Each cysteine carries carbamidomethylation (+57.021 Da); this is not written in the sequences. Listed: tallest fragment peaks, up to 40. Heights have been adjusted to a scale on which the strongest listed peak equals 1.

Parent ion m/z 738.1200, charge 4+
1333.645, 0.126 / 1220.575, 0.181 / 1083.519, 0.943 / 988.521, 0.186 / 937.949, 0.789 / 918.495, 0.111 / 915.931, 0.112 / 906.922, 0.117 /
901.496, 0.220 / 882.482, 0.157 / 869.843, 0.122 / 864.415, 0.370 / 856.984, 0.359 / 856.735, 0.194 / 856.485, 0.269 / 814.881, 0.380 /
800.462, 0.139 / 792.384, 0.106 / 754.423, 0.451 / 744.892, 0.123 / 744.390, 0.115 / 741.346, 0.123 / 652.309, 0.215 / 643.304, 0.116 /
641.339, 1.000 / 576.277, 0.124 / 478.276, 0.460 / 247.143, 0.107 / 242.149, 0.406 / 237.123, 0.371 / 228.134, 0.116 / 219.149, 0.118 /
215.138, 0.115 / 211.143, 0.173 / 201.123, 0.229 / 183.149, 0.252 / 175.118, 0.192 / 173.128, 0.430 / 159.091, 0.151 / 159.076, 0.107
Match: SIPLGGMLTRESCTIGGSGSSFIYGFVR 0.90
Modifications: only the fixed ones; Calculated monoisotopic mass: 2948.4524 Da; Precursor mass error: -0.5 ppm; Bond coverage: 9 of 27; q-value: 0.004; Cleavage: one end was not made by the enzyme; Stretches of unproven order: S1-I2, P3-I15, G16-G19, G25-V27
Assignments:
1333.645, 0.126 <y13> / 1220.575, 0.181 <none> / 1083.519, 0.943 <none> / 988.521, 0.186 <y8> / 937.949, 0.789 <b19++> / 918.495, 0.111 <none> / 915.931, 0.112 <none> / 906.922, 0.117 <none> /
901.496, 0.220 <y7> / 882.482, 0.157 <none> / 869.843, 0.122 <none> / 864.415, 0.370 <none> / 856.984, 0.359 <none> / 856.735, 0.194 <none> / 856.485, 0.269 <none> / 814.881, 0.380 <none> /
800.462, 0.139 <none> / 792.384, 0.106 <none> / 754.423, 0.451 <y6> / 744.892, 0.123 <none> / 744.390, 0.115 <none> / 741.346, 0.123 <none> / 652.309, 0.215 <none> / 643.304, 0.116 <none> /
641.339, 1.000 <y5> / 576.277, 0.124 <none> / 478.276, 0.460 <y4> / 247.143, 0.107 <none> / 242.149, 0.406 <none> / 237.123, 0.371 <none> / 228.134, 0.116 <internal LGG> / 219.149, 0.118 <none> /
215.138, 0.115 <none> / 211.143, 0.173 <none> / 201.123, 0.229 <b2> / 183.149, 0.252 <none> / 175.118, 0.192 <y1> / 173.128, 0.430 <a2> / 159.091, 0.151 <none> / 159.076, 0.107 <none>

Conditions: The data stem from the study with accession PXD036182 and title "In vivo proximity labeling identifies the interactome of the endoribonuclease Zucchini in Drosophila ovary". This sample is of Drosophila melanogaster origin. The proteins were cleaved with trypsin. Recorded with HCD fragmentation (instrument: Orbitrap Eclipse).